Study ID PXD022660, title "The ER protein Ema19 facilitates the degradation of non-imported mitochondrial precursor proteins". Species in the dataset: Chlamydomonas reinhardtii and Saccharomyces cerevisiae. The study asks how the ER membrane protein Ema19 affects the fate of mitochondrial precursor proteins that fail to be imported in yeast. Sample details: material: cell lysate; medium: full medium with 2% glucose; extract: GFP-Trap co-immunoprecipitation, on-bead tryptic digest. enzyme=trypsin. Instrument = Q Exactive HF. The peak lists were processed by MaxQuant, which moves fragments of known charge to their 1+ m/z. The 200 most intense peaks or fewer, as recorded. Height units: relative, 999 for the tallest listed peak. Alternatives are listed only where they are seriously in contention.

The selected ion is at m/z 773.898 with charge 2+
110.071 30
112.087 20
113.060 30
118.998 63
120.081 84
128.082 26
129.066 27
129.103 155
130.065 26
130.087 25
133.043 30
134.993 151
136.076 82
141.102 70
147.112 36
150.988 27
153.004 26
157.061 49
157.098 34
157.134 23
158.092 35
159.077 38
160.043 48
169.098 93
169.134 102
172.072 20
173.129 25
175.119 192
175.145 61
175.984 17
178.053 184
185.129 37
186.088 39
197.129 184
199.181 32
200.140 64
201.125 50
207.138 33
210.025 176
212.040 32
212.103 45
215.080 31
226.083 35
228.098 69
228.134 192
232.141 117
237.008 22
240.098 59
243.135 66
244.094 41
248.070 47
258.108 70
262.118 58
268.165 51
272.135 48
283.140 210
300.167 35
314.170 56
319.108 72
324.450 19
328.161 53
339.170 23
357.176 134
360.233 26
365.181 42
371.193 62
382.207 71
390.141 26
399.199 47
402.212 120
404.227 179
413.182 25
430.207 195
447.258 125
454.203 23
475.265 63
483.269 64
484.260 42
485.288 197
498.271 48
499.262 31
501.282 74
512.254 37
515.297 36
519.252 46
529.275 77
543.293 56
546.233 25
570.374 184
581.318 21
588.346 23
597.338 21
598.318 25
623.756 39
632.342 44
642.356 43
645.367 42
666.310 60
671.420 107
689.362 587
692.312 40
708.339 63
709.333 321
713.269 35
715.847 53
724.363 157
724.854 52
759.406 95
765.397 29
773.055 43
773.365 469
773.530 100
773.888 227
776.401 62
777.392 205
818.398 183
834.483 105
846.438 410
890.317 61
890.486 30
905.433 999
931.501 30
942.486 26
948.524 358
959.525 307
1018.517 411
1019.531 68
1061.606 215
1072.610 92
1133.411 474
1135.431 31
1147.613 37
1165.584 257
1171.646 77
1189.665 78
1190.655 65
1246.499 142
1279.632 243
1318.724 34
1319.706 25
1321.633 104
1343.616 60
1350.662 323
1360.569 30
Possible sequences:
#1 VPANFISEGLDQTR (0.99)
Formula: C67H107N19O23; Matched intensity: 36%; Cleavages seen: 12 of 13; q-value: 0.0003; Residues whose order the peaks leave open: Q12-T13
Peak labels: 175.119 = y1; 404.227 = y3; 519.252 = y4; 632.342 = y5; 689.362 = y6; 818.398 = y7; 905.433 = y8; 1018.517 = y9; 1165.584 = y10; 1279.632 = y11; 1350.662 = y12; 724.363 = y13(2+); 197.129 = b2; 268.165 = b3; 382.207 = b4; 529.275 = b5; 642.356 = b6; 158.092 = y1-NH3; 715.847 = y13-NH3(2+); 365.181 = b4-NH3; 512.254 = b5-NH3; 169.134 = a2; 501.282 = a5; 283.140 = int. PAN; 357.176 = int. LDQ; 430.207 = int. PANF; 543.293 = int. PANFI; 112.087 = imm. R-NH3; 120.081 = imm. F